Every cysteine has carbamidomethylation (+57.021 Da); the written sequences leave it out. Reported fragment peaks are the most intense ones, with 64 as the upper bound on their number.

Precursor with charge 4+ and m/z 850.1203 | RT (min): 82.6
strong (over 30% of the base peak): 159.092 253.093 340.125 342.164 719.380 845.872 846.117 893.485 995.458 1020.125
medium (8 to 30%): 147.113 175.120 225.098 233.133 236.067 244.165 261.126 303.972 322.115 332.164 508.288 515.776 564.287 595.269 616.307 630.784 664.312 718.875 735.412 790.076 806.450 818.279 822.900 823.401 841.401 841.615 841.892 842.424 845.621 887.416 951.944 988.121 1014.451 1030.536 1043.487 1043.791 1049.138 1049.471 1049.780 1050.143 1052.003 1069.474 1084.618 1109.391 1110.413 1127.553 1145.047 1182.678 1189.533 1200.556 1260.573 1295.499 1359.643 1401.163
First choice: DHSPCYGYQ(deam)WLSEEHQDAYHSANLVFSR
Reliability: 50%
Runners-up: other (confidence 50%)
Ions assigned: b2 (253.09), y17^2+ (995.46), b3 (340.13), precursor-NH3^4+ (845.87), precursor-NH3^4+ isotope (846.12), y8 (893.49), y25^3+ (1020.13), Imm-W (159.09), y18^2+ (1052.00), b3-H2O (322.12), y26^3+ isotope (1049.47), y14^2+ isotope (823.40), y19^2+ (1145.05), b9 (1109.39), y6 (735.41), a2 (225.10), y14^2+ (822.90), y18-NH3^2+ (1043.49), y4 (508.29), precursor-H2O^4+ (845.62), y7 (806.45), b10 (1295.50), y9 (1030.54), y26^3+ (1049.14), y9^2+ (515.78), y15^2+ (887.42), y16^2+ (951.94), y1 (175.12), y20-H2O^2+ (1200.56)

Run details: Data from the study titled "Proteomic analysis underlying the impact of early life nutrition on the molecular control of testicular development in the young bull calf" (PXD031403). Source organism: Bos taurus. The sample: material: testes parenchyma. Digestion of the proteins employed trypsin. Mass spectrometer: Q Exactive. Fragmentation method: HCD.